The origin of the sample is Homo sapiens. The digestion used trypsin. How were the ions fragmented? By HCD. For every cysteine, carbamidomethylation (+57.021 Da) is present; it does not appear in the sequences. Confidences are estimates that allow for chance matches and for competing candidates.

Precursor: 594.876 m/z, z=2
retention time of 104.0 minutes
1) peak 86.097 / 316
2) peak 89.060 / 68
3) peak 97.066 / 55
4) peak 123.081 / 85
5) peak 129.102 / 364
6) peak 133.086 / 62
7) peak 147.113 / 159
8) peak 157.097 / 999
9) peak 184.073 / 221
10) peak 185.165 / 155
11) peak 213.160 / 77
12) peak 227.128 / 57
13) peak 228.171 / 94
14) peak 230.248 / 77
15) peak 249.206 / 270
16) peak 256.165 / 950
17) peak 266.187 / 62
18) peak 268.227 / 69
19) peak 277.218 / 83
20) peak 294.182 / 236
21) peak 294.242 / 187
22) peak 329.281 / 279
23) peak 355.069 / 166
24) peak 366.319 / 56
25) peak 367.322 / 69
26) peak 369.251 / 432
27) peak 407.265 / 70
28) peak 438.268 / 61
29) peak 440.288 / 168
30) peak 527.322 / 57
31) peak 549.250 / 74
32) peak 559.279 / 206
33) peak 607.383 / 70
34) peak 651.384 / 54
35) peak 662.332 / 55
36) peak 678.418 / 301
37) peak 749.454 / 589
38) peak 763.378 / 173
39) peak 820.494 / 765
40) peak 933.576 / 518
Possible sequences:
  [Carbamyl]-LVLAAASLLFK [0.90]
PTMs: carbamylation on the N-terminus | Monoisotopic mass: 1187.7278 Da | Share of listed intensity explained: 72% | Protein match: Zinc finger and BTB domain-containing protein 40 (ZBTB40, Q9NUA8) | Location: 40-50 | Residues whose order the peaks leave open: S7-L8
Fragment assignments:
m/z 147.113: y1
m/z 294.182: y2
m/z 407.265: y3
m/z 607.383: y5
m/z 678.418: y6
m/z 749.454: y7
m/z 820.494: y8
m/z 933.576: y9
m/z 157.097: b1
m/z 256.165: b2
m/z 369.251: b3
m/z 440.288: b4
m/z 651.384: b7-H2O
m/z 129.102: a1
m/z 228.171: a2
m/z 185.165: internal VL-CO
m/z 213.160: internal VL
m/z 86.097: imm(L/I)